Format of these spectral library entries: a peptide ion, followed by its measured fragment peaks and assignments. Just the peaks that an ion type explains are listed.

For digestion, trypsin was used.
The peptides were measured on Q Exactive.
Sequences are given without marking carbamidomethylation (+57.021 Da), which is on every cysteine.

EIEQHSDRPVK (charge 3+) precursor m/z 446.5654
101.071 7 immonium Q
102.056 31 a1
110.072 49 immonium H
129.102 21 y1-18
130.086 18 y1-17
147.113 16 y1
169.133 7 int. PV-28
197.129 100 int. PV
215.139 30 a2
225.099 4 int. HS
225.124 10 b2-18
343.235 6 y3
351.201 8 y6^2
359.168 5 int. SDR
377.157 8 int. EQH-18
395.169 5 int. EQH
474.756 7 y8-18^2
475.250 22 y8-17^2
499.336 17 y4
614.361 14 y5
683.385 8 y6-18
684.373 14 y6-17
701.395 84 y6
820.439 27 y7-18
838.454 91 y7
977.447 10 b8-18
1077.545 64 y9-18
1095.553 24 y9
1208.641 5 y10
Estimated confidence: almost certain, 99%

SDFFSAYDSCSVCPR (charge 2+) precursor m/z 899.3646
133.043 5 immonium C(cam)
136.076 6 immonium Y
175.119 10 y1
203.067 11 b2
272.172 17 y2
350.135 25 b3
432.203 12 y3
618.302 6 y5
865.367 80 y7
980.390 62 y8
1143.457 100 y9
1214.493 58 y10
1301.533 39 y11
1302.527 47 y11+i
1448.591 8 y12
Estimated confidence: almost certain, 99%

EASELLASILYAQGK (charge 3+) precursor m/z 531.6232
129.103 12 y1-18
130.087 5 y1-17
136.076 29 immonium Y
147.113 7 y1
173.092 7 a2
173.129 15 int. SI-28
183.077 6 b2-18
199.071 10 int. SE-18
199.181 29 int. LL-28
201.123 14 int. SI
204.134 20 y2
217.082 16 int. SE
227.175 8 int. LL
235.108 7 int. YA
243.134 7 int. EL
249.160 11 int. LY-28
270.109 9 b3-18
277.155 13 int. LY
288.120 3 b3
312.156 5 int. SEL-18
314.182 14 y3-18
314.207 3 int. SIL
315.166 27 y3-17
330.166 18 int. SEL
332.192 20 y3
348.192 5 int. LYA
363.167 3 int. YAQ
399.151 21 b4-18
401.203 3 int. ASEL
403.231 49 y4
417.163 5 b4
512.236 32 b5-18
566.293 100 y5
625.317 15 b6-18
643.330 3 b6
662.353 3 y6-17
679.378 77 y6
783.388 4 b8-18
792.462 9 y7
879.492 15 y8
Estimated confidence: almost certain, 99%